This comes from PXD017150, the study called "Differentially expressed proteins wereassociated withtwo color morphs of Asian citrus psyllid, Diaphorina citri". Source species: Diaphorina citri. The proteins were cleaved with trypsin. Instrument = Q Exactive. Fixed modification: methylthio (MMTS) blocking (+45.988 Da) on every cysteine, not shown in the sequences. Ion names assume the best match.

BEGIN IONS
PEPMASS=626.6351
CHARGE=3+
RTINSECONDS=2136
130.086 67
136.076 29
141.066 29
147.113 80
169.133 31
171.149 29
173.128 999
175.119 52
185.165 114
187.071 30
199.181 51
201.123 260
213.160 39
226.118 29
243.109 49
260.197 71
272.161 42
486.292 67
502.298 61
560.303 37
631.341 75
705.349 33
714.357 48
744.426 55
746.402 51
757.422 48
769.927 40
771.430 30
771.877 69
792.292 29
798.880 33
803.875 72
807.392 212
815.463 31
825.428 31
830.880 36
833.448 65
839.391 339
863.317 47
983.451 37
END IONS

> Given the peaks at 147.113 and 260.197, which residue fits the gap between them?
It works out to 113.084, which fits leucine or isoleucine (L/I) (residue mass 113.084).

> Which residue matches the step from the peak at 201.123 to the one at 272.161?
The observed gap, 71.038, agrees with the residue mass of alanine (A), 71.037.

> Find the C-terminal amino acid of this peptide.
Lysine [K].

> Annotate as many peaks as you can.
| m/z | ion |
|---|---|
| 147.113 | y1 +K |
| 260.197 | y2 +L |
| 502.298 | y4 +NQ |
| 631.341 | y5 +E |
| 744.426 | y6 +L |
| 815.463 | y7 +A |
| 803.875 | y13^2 |
| 839.391 | y14^2 +A |
| 201.123 | b2 +SL |
| 272.161 | b3 +A |
| 130.086 | y1-NH3 |
| 771.877 | y13-CH4SO^2 |
| 807.392 | y14-CH4SO^2 |
| 830.880 | y14-NH3^2 |
| 173.128 | a2 |
| 187.071 | internal AD |
| 243.109 | internal NQ |

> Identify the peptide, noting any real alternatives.
SLADEERM[Oxidation]DALENQLK - confident

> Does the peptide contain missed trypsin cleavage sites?
1, namely after R7.

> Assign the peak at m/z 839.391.
m/z 839.391 represents y14^2, namely the last 14 residues (ADEERMDALENQLK), charge 2+.